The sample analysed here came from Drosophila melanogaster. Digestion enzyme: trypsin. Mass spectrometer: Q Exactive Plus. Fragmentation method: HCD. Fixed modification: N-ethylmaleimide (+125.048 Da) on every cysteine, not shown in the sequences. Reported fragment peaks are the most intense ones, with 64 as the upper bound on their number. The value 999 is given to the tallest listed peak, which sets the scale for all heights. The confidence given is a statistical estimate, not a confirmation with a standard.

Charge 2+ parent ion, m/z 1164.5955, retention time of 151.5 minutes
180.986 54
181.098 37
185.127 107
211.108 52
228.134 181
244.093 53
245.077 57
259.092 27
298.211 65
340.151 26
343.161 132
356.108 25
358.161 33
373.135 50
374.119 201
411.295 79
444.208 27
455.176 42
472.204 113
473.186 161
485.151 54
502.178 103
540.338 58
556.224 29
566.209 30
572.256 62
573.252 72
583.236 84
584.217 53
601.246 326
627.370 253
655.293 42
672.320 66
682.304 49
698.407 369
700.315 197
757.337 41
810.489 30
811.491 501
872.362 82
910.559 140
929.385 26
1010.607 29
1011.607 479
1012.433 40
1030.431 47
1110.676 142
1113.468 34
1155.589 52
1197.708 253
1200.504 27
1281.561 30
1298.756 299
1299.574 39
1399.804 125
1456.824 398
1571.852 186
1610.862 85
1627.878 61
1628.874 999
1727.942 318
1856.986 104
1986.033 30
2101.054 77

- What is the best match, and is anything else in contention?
  1) VQDEEVGDGTTSVTVLASELLR[+10.0083] (confidence 99%)

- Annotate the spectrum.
  185.127,y1
211.108,b2-NH3
228.134,b2
244.093,int(QD)
245.077,int(DE)
259.092,int(EE)
298.211,y2
340.151,int(EEV-H2O)
343.161,b3
356.108,int(DEE-H2O)
358.161,int(EEV)
373.135,int(QDE)
374.119,int(DEE)
411.295,y3
444.208,a4
455.176,b4-NH3
472.204,b4
473.186,int(DEEV)
502.178,int(QDEE)
540.338,y4
573.252,a5
583.236,b5-H2O
584.217,b5-NH3
601.246,b5
627.370,y5
672.320,a6
682.304,b6-H2O
698.407,y6
700.315,b6
757.337,b7
811.491,y7
872.362,b8
910.559,y8
929.385,b9
1011.607,y9
1030.431,b10
1110.676,y10
1113.468,b11-H2O
1155.589,prec-H2O^2+
1197.708,y11
1200.504,b12-H2O
1298.756,y12
1299.574,b13-H2O
1399.804,y13
1456.824,y14
1571.852,y15
1610.862,y16-H2O
1628.874,y16
1727.942,y17
1856.986,y18
1986.033,y19
2101.054,y20

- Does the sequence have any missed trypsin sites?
  None.

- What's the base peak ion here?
  m/z 1628.874 is assigned as y16, that is, the last 16 residues (GDGTTSVTVLASELLR), charge 1+.

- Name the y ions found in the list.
  y1, y2, y3, y4, y5, y6, y7, y8, y9, y10, y11, y12, y13, y14, y15, y16, y17, y18, y19 and y20.